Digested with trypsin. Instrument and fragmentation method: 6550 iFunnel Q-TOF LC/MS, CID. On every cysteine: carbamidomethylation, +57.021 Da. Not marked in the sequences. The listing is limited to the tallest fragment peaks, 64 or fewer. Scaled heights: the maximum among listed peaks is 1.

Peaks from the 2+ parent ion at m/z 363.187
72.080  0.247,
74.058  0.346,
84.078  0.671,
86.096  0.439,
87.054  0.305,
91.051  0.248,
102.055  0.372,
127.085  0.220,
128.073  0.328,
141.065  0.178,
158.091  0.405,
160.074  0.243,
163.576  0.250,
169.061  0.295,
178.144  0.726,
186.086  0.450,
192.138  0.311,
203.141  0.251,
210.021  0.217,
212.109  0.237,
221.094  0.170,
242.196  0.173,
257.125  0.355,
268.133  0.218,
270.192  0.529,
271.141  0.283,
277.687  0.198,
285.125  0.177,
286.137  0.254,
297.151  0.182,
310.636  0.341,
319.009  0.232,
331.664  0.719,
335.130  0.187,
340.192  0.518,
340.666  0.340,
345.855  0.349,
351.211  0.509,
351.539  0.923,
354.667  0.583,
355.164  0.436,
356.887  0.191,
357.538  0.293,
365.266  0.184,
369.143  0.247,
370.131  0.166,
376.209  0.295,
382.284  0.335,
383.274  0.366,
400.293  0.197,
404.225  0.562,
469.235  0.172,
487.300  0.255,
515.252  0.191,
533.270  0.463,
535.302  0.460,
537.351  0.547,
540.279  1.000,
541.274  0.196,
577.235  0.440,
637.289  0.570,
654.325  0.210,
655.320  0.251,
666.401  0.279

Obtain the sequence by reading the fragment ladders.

The precursor is at m/z 363.187, its charge is 2+, and its neutral mass is 724.359 Da.

Here is the y series, read from the C-terminus and starting from water plus a proton (19.018):
y2 203.141: +184.123 = a gap consistent with A + L/I
y3 340.192: +137.051 = H
y4 469.235: +129.043 = E
y5 540.279: +71.044 = A
y6 654.325: +114.046 = N
Spacing between the final y ion and MH+: 71.04 = A

Starting from a proton (1.007), the b series reads from the N-terminus:
b2 186.086: +185.079 = a gap consistent with A + N, or G + Q
b3 257.125: +71.039 = A

Sequence with mass gaps: ANAEH[184.123].

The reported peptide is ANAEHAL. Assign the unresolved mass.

The gap of 184.123 is AL, calculated 184.121.
The peptide's calculated mass is 724.350 Da.

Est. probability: 90%
Ions assigned: [(86.096, "imm. L/I"), (87.054, "imm. N"), (102.055, "imm. E"), (158.091, "a2"), (169.061, "b2-NH3"), (186.086, "b2"), (203.141, "y2"), (257.125, "b3"), (340.192, "y3"), (354.667, "precursor-NH3^2"), (369.143, "b4-NH3"), (469.235, "y4"), (540.279, "y5"), (577.235, "b6-NH3"), (637.289, "y6-NH3"), (654.325, "y6")]